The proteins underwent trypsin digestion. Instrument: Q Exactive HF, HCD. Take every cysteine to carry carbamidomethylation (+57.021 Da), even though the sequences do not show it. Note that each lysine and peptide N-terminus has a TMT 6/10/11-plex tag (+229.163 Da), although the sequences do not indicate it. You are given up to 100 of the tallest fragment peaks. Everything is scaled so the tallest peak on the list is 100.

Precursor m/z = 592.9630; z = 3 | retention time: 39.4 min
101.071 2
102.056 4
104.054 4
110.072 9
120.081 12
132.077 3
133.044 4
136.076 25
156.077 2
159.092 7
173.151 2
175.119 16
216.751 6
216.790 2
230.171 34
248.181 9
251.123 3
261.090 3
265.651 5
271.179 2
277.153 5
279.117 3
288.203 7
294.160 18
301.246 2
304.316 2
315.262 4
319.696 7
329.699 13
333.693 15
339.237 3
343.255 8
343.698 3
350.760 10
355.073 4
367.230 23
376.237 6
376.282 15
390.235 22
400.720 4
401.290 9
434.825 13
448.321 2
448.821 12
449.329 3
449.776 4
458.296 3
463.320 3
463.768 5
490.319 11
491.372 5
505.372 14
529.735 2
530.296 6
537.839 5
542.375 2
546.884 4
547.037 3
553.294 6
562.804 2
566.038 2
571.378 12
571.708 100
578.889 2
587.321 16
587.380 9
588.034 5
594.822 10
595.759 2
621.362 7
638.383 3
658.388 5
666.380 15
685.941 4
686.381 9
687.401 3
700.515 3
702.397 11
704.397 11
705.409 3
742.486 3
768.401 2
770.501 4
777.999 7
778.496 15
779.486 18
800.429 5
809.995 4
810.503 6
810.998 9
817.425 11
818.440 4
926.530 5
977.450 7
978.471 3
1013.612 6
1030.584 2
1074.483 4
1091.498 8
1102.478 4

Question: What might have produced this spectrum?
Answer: {"HYGVNCDDWLLR": "99%"}

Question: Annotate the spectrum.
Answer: imm. H 110.072, imm. C(cam) 133.044, imm. Y 136.076, imm. W 159.092, y1+ 175.119, tag ion 230.171, b2++ 265.651, y2-NH3+ 271.179, y2+ 288.203, b3++ 294.160, a1+ 339.237, b4++ 343.698, b1+ 367.230, b5++ 400.720, y3+ 401.290, b7-NH3++ 529.735, b2+ 530.296, b3+ 587.321, b8++ 595.759, a4+ 658.388, b4+ 686.381, y5+ 702.397, b5+ 800.429, y6+ 817.425, y7+ 977.450, y8-NH3+ 1074.483, y8+ 1091.498

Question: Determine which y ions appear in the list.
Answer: y1, y2, y3, y5, y6, y7 and y8.

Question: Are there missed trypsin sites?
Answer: No site was missed.

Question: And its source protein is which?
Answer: Synaptojanin-1 (Synj1, Q62910), residues 170 to 181.

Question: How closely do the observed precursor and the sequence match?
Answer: Error in ppm: +3.1 (calculated m/z 592.9612).